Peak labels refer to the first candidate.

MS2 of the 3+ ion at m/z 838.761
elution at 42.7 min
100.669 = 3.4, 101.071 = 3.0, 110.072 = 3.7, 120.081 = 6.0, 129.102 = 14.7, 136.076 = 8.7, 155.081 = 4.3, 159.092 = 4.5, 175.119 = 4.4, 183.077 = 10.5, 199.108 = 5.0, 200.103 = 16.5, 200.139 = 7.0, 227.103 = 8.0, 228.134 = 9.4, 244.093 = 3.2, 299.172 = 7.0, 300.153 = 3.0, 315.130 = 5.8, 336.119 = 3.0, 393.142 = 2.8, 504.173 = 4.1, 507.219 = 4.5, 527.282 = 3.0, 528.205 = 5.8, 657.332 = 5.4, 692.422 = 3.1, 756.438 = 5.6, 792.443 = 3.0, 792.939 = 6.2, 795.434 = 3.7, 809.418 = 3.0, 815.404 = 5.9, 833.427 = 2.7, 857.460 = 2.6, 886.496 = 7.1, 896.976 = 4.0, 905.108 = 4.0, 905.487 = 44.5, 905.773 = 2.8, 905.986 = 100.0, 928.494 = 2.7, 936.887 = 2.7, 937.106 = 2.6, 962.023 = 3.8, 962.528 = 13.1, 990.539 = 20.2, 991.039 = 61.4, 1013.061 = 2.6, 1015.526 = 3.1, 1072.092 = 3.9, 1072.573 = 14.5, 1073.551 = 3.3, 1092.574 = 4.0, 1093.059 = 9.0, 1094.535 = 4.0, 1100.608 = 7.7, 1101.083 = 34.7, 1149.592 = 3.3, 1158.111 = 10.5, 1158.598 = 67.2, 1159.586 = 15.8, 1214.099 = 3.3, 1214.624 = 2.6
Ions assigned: y1 +R 175.119, y6 657.332, y8 +GT 815.404, y9 +I 928.494, y10 +S 1015.526, y14(2+) 792.443, y16(2+) +PE 905.487, y17(2+) +L 962.023, y18(2+) +G 990.539, y21(2+) +DGY 1158.111, b2 +AQ 200.103, b3 +D 315.130, y16-NH3(2+) 896.976, y21-NH3(2+) 1149.592, b2-NH3 183.077, internal-DGY 336.119, internal-DGYG 393.142, Imm-Q 101.071, Imm-Y 136.076, Imm-W 159.092
Candidate: AQDGYGLPEWIRISIGTPAENAR (high, 99%)
Mods: none; Monoisotopic mass: 2513.2663 Da; Bonds covered: 11 of 22; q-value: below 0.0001

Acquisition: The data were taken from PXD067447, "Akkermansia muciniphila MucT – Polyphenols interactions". The sample originates from Akkermansia muciniphila ATCC BAA-835. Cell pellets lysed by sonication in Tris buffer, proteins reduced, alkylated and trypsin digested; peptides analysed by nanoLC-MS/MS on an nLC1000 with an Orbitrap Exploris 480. Recorded for this sample: strain: MucT (ATCC BAA-835); material: cells; medium: basal medium; treatment: vehicle control; time: 21 h. Peptides were produced with trypsin as the protease. Peptides were fragmented with HCD and the spectra were recorded on Orbitrap Exploris 480.